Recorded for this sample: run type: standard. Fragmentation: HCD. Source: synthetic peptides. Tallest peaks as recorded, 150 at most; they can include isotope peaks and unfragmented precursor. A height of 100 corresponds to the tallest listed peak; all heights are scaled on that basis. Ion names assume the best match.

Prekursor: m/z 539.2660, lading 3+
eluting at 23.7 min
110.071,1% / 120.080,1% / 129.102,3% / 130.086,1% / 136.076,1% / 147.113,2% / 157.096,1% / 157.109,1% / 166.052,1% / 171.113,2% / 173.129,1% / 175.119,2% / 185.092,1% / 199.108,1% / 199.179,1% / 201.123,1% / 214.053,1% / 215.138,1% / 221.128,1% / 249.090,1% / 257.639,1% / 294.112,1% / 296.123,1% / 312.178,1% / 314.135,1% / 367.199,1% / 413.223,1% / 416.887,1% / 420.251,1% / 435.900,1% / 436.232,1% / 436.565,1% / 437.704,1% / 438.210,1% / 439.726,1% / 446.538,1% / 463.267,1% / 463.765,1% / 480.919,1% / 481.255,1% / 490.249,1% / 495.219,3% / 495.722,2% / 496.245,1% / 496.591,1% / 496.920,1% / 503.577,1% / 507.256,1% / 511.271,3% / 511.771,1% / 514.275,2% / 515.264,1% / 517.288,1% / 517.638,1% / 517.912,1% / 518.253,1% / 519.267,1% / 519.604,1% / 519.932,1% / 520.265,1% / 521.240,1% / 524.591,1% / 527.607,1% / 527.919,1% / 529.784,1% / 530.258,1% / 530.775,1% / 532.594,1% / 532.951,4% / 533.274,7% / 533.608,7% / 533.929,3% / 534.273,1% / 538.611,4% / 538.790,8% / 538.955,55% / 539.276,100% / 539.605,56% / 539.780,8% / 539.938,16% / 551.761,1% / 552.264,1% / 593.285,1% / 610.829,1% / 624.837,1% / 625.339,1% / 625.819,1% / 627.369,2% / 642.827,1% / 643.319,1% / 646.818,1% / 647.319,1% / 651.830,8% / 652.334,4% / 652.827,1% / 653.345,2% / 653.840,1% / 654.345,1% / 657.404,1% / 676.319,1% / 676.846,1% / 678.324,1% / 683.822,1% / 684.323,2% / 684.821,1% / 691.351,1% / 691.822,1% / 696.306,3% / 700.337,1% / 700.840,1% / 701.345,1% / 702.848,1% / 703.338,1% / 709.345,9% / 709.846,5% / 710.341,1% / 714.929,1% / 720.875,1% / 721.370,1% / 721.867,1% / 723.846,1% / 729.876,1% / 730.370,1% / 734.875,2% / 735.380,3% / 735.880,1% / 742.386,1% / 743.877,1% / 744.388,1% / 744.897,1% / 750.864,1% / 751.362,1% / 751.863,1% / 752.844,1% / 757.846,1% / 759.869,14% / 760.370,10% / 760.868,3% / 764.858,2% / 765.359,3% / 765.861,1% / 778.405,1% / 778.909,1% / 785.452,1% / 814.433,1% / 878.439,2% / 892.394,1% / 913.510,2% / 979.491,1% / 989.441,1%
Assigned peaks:
110.071 → immonium H
120.080 → immonium F
157.109 → y1-H2O
171.113 → a2
175.119 → y1
199.108 → b2
257.639 → y4^2
296.123 → b3-H2O
312.178 → y2
314.135 → b3
413.223 → y3
437.704 → b7^2
438.210 → b7^2 13C
495.219 → b8^2
495.722 → b8^2 13C
514.275 → y4
551.761 → b9^2
552.264 → b9^2 13C
593.285 → b10-H2O^2
642.827 → y10-H2O^2
643.319 → y10-NH3^2
651.830 → y10^2
652.334 → y10^2 13C
700.337 → y11-H2O^2
700.840 → y11-H2O^2 13C
701.345 → y11-H2O^2 13C2
709.345 → y11^2
709.846 → y11^2 13C
710.341 → y11^2 13C2
742.386 → y6
750.864 → y12-H2O^2
751.362 → y12-NH3^2
751.863 → y12-NH3^2 13C
759.869 → y12^2
760.370 → y12^2 13C
760.868 → y12^2 13C2
989.441 → b8
Peptide: PTDQRFEDLTTHR, 0.99
Error: +0.7 ppm
Matched intensity: 18%
Bonds covered: 9 of 12
Neutral mass: 1614.776 Da